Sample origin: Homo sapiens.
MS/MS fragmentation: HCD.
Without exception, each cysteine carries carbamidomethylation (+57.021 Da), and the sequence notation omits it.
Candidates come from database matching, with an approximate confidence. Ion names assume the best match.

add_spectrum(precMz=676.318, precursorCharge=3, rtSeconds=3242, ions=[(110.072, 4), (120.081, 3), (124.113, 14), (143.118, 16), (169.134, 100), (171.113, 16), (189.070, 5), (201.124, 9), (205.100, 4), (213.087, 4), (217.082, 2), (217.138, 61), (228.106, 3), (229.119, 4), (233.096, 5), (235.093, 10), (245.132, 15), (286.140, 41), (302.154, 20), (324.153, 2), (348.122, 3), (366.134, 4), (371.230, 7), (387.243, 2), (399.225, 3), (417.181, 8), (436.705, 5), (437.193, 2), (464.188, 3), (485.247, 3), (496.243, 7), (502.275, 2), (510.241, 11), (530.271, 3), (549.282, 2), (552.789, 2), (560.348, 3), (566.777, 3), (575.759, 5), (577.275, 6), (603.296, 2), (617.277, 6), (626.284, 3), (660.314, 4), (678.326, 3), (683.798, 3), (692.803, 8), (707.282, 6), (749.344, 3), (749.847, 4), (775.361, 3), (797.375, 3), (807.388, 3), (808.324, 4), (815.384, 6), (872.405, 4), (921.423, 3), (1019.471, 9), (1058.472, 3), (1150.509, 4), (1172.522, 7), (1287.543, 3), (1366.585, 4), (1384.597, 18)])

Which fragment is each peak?
235.093 = y2 +TD; 366.134 = y3 +M; 707.282 = y6 +HGF; 808.324 = y7 +T; 921.423 = y8 +L; 1058.472 = y9 +H; 1172.522 = y11 +GG; 1287.543 = y12 +D; 1384.597 = y13 +P; 692.803 = y13++; 749.344 = y14++ +L; 245.132 = b2 +IM; 302.154 = b3 +G; 530.271 = b5 +LD; 217.082 = y2-H2O; 348.122 = y3-H2O; 1366.585 = y13-H2O; 683.798 = y13-H2O++; 217.138 = a2; 286.140 = internal GLD; 399.225 = internal GLDL; 417.181 = internal MGLD; 464.188 = internal PDGGH; 577.275 = internal PDGGHL; 110.072 = imm. H; 120.081 = imm. F; 749.847 = y14++ isotope

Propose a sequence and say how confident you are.
IMGLDLPDGGHLTHGFMTD - confident, 99%

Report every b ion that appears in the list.
b2, b3 and b5.

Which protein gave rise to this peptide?
Serine hydroxymethyltransferase, cytosolic (SHMT1, P34896), residues 138 to 156.

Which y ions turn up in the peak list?
y2, y3, y6, y7, y8, y9, y11, y12, y13 and y14.

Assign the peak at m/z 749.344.
The ion y14++ gives the peak at m/z 749.344; it corresponds to the last 14 residues (LPDGGHLTHGFMTD), charge 2+.